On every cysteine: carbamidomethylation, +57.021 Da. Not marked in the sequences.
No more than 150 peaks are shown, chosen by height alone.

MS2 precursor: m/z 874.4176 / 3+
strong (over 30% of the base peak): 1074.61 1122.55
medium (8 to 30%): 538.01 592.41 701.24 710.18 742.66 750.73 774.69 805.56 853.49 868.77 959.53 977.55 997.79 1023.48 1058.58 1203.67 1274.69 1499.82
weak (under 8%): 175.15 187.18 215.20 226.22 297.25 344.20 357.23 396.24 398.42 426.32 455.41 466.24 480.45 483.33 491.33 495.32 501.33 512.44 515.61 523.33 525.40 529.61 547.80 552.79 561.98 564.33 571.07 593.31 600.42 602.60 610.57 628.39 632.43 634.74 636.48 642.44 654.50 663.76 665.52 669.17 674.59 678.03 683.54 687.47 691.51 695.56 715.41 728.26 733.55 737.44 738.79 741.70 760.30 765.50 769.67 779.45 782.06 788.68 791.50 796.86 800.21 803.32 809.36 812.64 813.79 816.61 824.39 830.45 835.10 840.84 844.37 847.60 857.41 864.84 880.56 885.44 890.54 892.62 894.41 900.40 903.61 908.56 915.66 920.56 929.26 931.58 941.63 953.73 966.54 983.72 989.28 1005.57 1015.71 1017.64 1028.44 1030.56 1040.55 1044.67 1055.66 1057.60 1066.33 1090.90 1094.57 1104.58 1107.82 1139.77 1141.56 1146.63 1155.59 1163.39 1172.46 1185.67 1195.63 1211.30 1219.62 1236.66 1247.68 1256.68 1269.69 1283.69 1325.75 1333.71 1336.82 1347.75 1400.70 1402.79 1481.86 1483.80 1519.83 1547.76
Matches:
* TIEM[Oxidation]HHEEVPKAEPGDNVGFNVR (confidence 99%)
Modifications: oxidation on M4
Elemental formula: C112H173N33O38S
Calculated mass: 2620.2340 Da
Mass error: -1.2 ppm
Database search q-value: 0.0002
Measured neutral mass: 2620.231 Da
Fragment matches:
592.41 → y5
691.51 → y6
805.56 → y7
920.56 → y8
977.55 → y9
1074.61 → y10
538.01 → y10²⁺
1203.67 → y11
602.60 → y11²⁺
1274.69 → y12
1402.79 → y13
1499.82 → y14
750.73 → y14²⁺
800.21 → y15²⁺
929.26 → y17²⁺
997.79 → y18²⁺
1066.33 → y19²⁺
1139.77 → y20²⁺
628.39 → b5
894.41 → b7
1023.48 → b8
1122.55 → b9
710.18 → b12²⁺
1547.76 → b13
774.69 → b13²⁺
959.53 → y9-H2O
1185.67 → y11-H2O
1256.68 → y12-H2O
1104.58 → b9-H2O
187.18 → a2
1094.57 → a9
868.77 → parent-H2O³⁺
593.31 → y5+i

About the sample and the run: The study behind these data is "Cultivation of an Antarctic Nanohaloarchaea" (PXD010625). The sample: run type: fraction series; organism: Candidatus Nanohaloarchaeum antarcticus with Halorubrum lacusprofundi (enrichment co-culture); material: cells (whole cell protein extract); extract: SDS-PAGE gel slice, in-gel trypsin digest; fraction: gel slice 52-95 kDa. Protease for the digest: trypsin. Mass spectrometer used: Orbitrap Fusion Lumos. Fragment m/z values are accurate only to about 0.5.